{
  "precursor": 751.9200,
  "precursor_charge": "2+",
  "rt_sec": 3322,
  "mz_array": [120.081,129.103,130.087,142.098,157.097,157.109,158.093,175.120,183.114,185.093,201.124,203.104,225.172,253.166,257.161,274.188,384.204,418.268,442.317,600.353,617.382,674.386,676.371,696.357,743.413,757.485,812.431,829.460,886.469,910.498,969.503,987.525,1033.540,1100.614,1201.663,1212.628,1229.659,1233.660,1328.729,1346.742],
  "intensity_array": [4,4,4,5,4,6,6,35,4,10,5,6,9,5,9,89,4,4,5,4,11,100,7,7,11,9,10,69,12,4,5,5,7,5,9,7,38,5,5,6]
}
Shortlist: {"RLTVFPDGTLEVR": "99%"}
Modified residues: none | Monoisotopic mass: 1501.8253 Da | Matched intensity: 82% | Backbone bonds with an ion: 9 of 12 | Protein: Leucine-rich repeat and immunoglobulin-like domain-containing nogo receptor-interacting protein 1 (LINGO1, Q96FE5) | Organism: Homo sapiens | Neutral mass: 1501.825 Da | Order taken from the database: T3-V4, P6-D7, G8-T9
Assignments:
120.081 imm F
157.109 y1-H2O
158.093 y1-NH3
175.120 y1
183.114 int. TV-H2O
201.124 int. TV
253.166 b2-NH3
257.161 y2-NH3
274.188 y2
600.353 b5-NH3
617.382 b5
674.386 y6
743.413 p-NH3 2+
812.431 b7-NH3
829.460 b7
987.525 b9
1033.540 y9
1100.614 b10
1201.663 a11
1212.628 b11-NH3
1229.659 b11
1233.660 y11
1328.729 b12
1346.742 y12

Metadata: This sample is of Homo sapiens origin. Dissociation method: HCD.